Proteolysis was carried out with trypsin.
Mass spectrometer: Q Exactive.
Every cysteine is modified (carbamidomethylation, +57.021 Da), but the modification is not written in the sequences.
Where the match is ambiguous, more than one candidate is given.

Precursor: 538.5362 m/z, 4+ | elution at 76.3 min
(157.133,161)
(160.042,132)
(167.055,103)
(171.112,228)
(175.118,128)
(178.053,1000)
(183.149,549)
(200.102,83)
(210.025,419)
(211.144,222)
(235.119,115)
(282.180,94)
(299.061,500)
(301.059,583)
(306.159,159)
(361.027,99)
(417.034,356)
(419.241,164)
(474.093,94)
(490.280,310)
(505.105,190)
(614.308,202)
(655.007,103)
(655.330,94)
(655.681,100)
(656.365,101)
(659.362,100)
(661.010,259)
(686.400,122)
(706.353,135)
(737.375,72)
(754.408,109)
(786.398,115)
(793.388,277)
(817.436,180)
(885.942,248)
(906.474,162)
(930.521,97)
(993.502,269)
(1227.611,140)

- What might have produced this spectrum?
  1. AVPIAQKSEPHSLSSEALMR (99%)

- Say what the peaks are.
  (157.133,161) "?"
(160.042,132) "?"
(167.055,103) "?"
(171.112,228) "b_2"
(175.118,128) "y_1"
(178.053,1000) "?"
(183.149,549) "?"
(200.102,83) "?"
(210.025,419) "?"
(211.144,222) "?"
(235.119,115) "?"
(282.180,94) "int. PIA"
(299.061,500) "?"
(301.059,583) "?"
(306.159,159) "y_2"
(361.027,99) "?"
(417.034,356) "?"
(419.241,164) "y_3"
(474.093,94) "?"
(490.280,310) "y_4"
(505.105,190) "?"
(614.308,202) "y_11^2+"
(655.007,103) "?"
(655.330,94) "?"
(655.681,100) "?"
(656.365,101) "?"
(659.362,100) "?"
(661.010,259) "y_18^3+"
(686.400,122) "?"
(706.353,135) "y_6"
(737.375,72) "?"
(754.408,109) "?"
(786.398,115) "y_14^2+"
(793.388,277) "y_7"
(817.436,180) "?"
(885.942,248) "y_16^2+"
(906.474,162) "y_8"
(930.521,97) "?"
(993.502,269) "y_9"
(1227.611,140) "y_11"

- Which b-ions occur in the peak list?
  b2.

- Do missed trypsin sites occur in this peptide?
  Missed cleavage count: 1; located after K7.

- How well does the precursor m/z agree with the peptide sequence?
  The theoretical m/z is 538.5361, which gives an error of +0.1 ppm.